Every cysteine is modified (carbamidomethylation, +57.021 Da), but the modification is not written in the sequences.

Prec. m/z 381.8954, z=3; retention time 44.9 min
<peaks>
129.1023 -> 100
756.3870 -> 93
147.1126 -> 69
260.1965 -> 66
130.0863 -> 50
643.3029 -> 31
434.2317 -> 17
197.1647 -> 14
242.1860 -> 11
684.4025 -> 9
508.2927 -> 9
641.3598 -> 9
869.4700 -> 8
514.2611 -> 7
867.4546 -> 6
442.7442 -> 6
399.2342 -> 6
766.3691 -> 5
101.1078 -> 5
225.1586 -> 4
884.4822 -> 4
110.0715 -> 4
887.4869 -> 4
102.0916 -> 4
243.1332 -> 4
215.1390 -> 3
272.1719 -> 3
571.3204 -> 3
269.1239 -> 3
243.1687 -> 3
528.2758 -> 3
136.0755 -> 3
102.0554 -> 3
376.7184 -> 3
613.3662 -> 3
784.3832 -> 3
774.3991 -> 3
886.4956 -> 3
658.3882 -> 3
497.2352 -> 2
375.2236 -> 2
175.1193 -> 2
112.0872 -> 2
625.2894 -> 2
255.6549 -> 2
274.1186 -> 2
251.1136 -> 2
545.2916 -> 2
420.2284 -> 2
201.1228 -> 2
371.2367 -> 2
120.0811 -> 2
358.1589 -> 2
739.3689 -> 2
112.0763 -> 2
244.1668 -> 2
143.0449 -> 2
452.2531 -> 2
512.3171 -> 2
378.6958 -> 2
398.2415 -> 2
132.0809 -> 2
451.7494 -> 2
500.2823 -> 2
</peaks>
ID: KLERLEDLK (0.99)
Mass error: -1.4 ppm
Share of listed intensity explained: 62%
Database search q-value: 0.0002
Measured neutral mass: 1142.664 Da
Peak annotations:
<peaks>
129.1023 -> 100 = y1-H2O
756.3870 -> 93 = unassigned
147.1126 -> 69 = y1
260.1965 -> 66 = y2
130.0863 -> 50 = y1-NH3
643.3029 -> 31 = unassigned
434.2317 -> 17 = b7-NH3++
197.1647 -> 14 = unassigned
242.1860 -> 11 = b2
684.4025 -> 9 = unassigned
508.2927 -> 9 = y8++
641.3598 -> 9 = unassigned
869.4700 -> 8 = unassigned
514.2611 -> 7 = internal RLED
867.4546 -> 6 = b7-NH3
442.7442 -> 6 = b7++
399.2342 -> 6 = internal LER
766.3691 -> 5 = unassigned
101.1078 -> 5 = a1
225.1586 -> 4 = b2-NH3
884.4822 -> 4 = b7
110.0715 -> 4 = unassigned
887.4869 -> 4 = unassigned
102.0916 -> 4 = unassigned
243.1332 -> 4 = internal LE
215.1390 -> 3 = internal LE-CO
272.1719 -> 3 = unassigned
571.3204 -> 3 = unassigned
269.1239 -> 3 = unassigned
243.1687 -> 3 = y2-NH3
528.2758 -> 3 = internal ERLE
136.0755 -> 3 = unassigned
102.0554 -> 3 = Imm-E
376.7184 -> 3 = b6-NH3++
613.3662 -> 3 = unassigned
784.3832 -> 3 = unassigned
774.3991 -> 3 = unassigned
886.4956 -> 3 = unassigned
658.3882 -> 3 = unassigned
497.2352 -> 2 = unassigned
375.2236 -> 2 = y3
175.1193 -> 2 = unassigned
112.0872 -> 2 = Imm-R-NH3
625.2894 -> 2 = unassigned
255.6549 -> 2 = b4-NH3++
274.1186 -> 2 = unassigned
251.1136 -> 2 = unassigned
545.2916 -> 2 = unassigned
420.2284 -> 2 = unassigned
201.1228 -> 2 = unassigned
371.2367 -> 2 = unassigned
120.0811 -> 2 = unassigned
358.1589 -> 2 = internal LED
739.3689 -> 2 = unassigned
112.0763 -> 2 = unassigned
244.1668 -> 2 = unassigned
143.0449 -> 2 = unassigned
452.2531 -> 2 = y7++ iso1
512.3171 -> 2 = internal LERL
378.6958 -> 2 = unassigned
398.2415 -> 2 = unassigned
132.0809 -> 2 = unassigned
451.7494 -> 2 = y7++
500.2823 -> 2 = unassigned
</peaks>

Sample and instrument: Organisms in this study: Homo sapiens and Mus musculus. The study profiles the proteome of exosomes and exomeres from cancer cell lines, tissue explants, plasma and other bodily fluids to find pan-exosome markers and cancer-specific exosomal protein biomarkers. Conditions of this sample: strain: Pan02 (pancreatic cancer cell line); material: exosomes from cell culture supernatant; extract: sequential ultracentrifugation, tryptic digest. Proteins were proteolysed with trypsin. Peptide fragmentation: HCD.